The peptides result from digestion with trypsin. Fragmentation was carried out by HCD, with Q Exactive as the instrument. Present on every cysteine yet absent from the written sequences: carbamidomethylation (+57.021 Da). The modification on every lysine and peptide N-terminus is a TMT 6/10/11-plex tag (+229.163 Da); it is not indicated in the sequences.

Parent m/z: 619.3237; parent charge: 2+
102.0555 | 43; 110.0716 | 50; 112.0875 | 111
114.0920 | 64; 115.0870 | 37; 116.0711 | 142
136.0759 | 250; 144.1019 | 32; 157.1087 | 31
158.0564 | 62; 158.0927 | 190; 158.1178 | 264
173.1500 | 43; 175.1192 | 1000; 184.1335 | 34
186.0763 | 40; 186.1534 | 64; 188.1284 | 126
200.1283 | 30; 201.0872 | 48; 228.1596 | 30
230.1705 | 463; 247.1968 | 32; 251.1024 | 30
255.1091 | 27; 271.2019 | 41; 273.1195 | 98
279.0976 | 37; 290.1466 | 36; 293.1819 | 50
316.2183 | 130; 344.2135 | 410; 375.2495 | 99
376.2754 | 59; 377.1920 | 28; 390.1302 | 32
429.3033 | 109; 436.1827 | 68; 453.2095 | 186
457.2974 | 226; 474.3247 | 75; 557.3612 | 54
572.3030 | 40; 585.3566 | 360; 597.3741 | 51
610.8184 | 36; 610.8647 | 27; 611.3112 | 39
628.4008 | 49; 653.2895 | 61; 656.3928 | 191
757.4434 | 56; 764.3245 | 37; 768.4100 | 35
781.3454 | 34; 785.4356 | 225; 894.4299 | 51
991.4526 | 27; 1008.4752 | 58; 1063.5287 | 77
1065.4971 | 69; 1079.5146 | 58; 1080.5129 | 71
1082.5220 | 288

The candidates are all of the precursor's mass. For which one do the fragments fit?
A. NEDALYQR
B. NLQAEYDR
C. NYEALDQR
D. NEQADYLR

Result: B, NLQAEYDR. Matches (b and y ions) = 4 for A, 12 for B, 4 for C and 4 for D.

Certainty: 99%
Identified fragments:
y1	175.1192
whole tag	230.1705
b1	344.2135
b3	585.3566
immonium Y	136.0759
b2	457.2974
b5	785.4356
b4	656.3928
y1-NH3	158.0927
y3	453.2095
a1	316.2183
immonium R-NH3	112.0875
a2	429.3033
y2-NH3	273.1195
b7	1063.5287
y3-NH3	436.1827
y5	653.2895
a5	757.4434
a3	557.3612
y7	894.4299
a4	628.4008
AE internal	201.0872
immonium E	102.0555
YD internal	279.0976
y6-NH3	764.3245
y2	290.1466
b5-NH3	768.4100
y6	781.3454
y1-H2O	157.1087
YD-CO internal	251.1024